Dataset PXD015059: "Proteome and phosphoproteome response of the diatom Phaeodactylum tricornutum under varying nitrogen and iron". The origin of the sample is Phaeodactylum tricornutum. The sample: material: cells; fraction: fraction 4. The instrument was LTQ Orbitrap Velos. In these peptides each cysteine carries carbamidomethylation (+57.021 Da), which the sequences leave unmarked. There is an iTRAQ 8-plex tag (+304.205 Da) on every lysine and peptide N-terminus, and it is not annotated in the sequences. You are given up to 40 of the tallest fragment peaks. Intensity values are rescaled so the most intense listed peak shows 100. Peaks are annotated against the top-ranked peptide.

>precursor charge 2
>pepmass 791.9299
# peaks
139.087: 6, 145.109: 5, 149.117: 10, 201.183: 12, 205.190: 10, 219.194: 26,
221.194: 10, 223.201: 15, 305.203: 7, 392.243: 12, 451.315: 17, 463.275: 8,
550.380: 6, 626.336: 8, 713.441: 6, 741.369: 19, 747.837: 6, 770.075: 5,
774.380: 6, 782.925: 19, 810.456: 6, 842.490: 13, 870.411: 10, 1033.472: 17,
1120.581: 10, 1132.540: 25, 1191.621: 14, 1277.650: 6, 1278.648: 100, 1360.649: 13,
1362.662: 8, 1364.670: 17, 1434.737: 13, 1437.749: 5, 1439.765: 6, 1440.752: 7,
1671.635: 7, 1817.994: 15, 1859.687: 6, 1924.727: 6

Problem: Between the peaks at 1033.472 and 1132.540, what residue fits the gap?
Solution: The difference is 99.068, which corresponds to valine (V), residue mass 99.068.

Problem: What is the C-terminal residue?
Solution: Lysine, symbol K.

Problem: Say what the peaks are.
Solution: 392.243 is b1 | 451.315 is y1 | 463.275 is b2 | 550.380 is y2 | 626.336 is b3 | 713.441 is y3 | 741.369 is b4 | 782.925 is precursor-H2O++ | 842.490 is y4 | 870.411 is b5 | 1033.472 is b6 | 1120.581 is y6 | 1132.540 is b7 | 1191.621 is y7

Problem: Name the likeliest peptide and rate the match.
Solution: SAYDEYVK (99%)